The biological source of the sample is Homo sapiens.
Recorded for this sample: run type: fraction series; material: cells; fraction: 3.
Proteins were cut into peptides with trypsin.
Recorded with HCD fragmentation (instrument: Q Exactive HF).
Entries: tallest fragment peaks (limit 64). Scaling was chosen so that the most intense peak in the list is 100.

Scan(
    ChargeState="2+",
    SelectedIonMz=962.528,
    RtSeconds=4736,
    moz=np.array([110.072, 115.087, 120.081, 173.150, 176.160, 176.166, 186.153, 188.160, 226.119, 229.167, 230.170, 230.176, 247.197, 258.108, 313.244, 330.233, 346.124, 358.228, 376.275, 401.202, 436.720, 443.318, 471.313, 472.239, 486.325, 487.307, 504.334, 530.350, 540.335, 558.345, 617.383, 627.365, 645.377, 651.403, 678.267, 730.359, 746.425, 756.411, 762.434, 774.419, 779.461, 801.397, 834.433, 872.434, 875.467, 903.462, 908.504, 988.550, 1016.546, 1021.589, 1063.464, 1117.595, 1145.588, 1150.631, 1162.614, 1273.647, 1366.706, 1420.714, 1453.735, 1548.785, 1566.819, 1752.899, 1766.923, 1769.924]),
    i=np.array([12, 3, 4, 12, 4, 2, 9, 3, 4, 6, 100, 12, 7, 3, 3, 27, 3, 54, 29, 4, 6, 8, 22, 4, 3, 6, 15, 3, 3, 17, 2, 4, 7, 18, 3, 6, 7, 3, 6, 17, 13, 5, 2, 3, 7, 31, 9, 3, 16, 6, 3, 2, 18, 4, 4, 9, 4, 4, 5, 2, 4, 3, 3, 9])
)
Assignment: (tmt)-QLSSEELEQFQK(tmt)
Conf.: 0.99
Elemental formula: C79[13C]8H140N18[15N]2O28
Intensity explained: 79%
Measured neutral mass: 1923.041 Da
Fragment annotation:
- whole tag, 230.170
- b1, 358.228
- b6, 903.462
- y1, 376.275
- a1, 330.233
- b2, 471.313
- y3, 651.403
- b8, 1145.588
- b5, 774.419
- b3, 558.345
- b7, 1016.546
- y2, 504.334
- y4, 779.461
- y5, 908.504
- b9, 1273.647
- a2, 443.318
- a5, 746.425
- b4, 645.377
- a6, 875.467
- y6, 1021.589
- y4-NH3, 762.434
- y2-NH3, 487.307
- y10, 1453.735
- y11, 1566.819
- F immonium, 120.081
- b4-H2O, 627.365
- y7, 1150.631
- y9, 1366.706
- b10, 1420.714
- a7, 988.550
- a3, 530.350
- b3-H2O, 540.335
- int. SEE, 346.124
- y2-H2O, 486.325
- b5-H2O, 756.411
- int. EQ, 258.108
- a4, 617.383
- a8, 1117.595
- b11, 1548.785